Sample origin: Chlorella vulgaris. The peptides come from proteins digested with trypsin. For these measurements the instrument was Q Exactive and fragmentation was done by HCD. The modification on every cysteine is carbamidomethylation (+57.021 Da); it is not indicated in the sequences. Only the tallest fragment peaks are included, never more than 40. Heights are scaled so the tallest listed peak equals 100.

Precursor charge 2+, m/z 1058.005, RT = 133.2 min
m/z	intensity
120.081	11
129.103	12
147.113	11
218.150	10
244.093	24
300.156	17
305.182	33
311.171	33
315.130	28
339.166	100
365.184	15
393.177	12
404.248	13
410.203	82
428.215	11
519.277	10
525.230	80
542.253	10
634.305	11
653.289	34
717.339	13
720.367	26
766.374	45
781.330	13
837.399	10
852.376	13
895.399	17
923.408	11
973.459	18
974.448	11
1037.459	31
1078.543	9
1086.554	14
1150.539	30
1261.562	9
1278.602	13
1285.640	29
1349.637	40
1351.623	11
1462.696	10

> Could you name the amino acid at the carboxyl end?
Lysine, K.

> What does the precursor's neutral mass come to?
Result 2113.995 Da; calc: (m/z − 1.00728) × 2.

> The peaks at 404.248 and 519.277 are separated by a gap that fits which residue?
The gap amounts to 115.029; the matching residue is aspartate (D) at residue mass 115.027.

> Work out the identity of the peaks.
129.103 (y1-H2O), 147.113 (y1), 218.150 (y2), 244.093 (int DQ), 300.156 (int LAD), 305.182 (y3), 311.171 (a3), 315.130 (int ADQ), 339.166 (b3), 393.177 (b4-NH3), 404.248 (y4), 410.203 (b4), 428.215 (int LADQ), 519.277 (y5), 525.230 (b5), 634.305 (y6), 653.289 (b6), 717.339 (y7-CH4SO), 766.374 (b7), 781.330 (y7), 852.376 (y8), 923.408 (y9), 973.459 (y10-CH4SO), 1037.459 (y10), 1078.543 (b10), 1150.539 (y11), 1261.562 (y12-NH3), 1278.602 (y12), 1285.640 (y13-CH4SO), 1349.637 (y13)

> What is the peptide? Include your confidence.
[Gln->pyro-Glu]-QNLADQIAQLNAAM[Oxidation]DDVSAK
Assignment confidence: 0.99

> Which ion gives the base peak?
m/z 339.166 = b3; the first 3 residues (QNL), charge 1+.

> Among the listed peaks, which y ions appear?
y1, y2, y3, y4, y5, y6, y7, y8, y9, y10, y11, y12 and y13.

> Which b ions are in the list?
b3, b4, b5, b6, b7 and b10.